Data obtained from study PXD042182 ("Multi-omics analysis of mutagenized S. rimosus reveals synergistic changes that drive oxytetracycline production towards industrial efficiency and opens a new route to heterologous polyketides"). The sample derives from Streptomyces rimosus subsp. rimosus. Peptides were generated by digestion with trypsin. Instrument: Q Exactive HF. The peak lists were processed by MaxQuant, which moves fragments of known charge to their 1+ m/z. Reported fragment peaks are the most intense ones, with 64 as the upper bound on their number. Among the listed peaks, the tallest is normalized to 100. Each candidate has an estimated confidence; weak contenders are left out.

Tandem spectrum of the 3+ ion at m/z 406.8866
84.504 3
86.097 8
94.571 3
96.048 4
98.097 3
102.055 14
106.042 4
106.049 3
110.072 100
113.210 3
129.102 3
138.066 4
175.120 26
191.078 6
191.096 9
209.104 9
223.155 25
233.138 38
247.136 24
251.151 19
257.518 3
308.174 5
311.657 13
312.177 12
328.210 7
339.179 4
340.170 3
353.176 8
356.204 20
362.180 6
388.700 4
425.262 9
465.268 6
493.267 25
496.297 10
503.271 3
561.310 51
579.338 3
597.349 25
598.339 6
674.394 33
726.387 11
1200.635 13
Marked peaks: y1 +R at 175.120 | y2 +H at 312.177 | y3 +I at 425.262 | y4 +A at 496.297 | y5 +T at 597.349 | y6 +E at 726.387 | b3 +RQA at 356.204 | b4 +H at 493.267 | b4++ at 247.136 | b5++ +E at 311.657 | b6++ +T at 362.180 | y5-H2O at 579.338 | b3-NH3 at 339.179 | b6-H2O++ at 353.176 | b7-H2O++ at 388.700 | a3 at 328.210 | a4 at 465.268 | internal AH at 209.104 | internal IH-CO at 223.155 | internal IH at 251.151 | imm. L/I at 86.097 | imm. E at 102.055 | imm. H at 110.072
Candidate: RQAHETAIHR (99%)
PTMs: none; Chemical formula: C50H83N21O15; Monoisotopic mass: 1217.6378 Da; Explained intensity: 66%; Backbone bonds with an ion: 7 of 9; Protein's organism: Streptomyces rimosus; Neutral mass: 1217.638 Da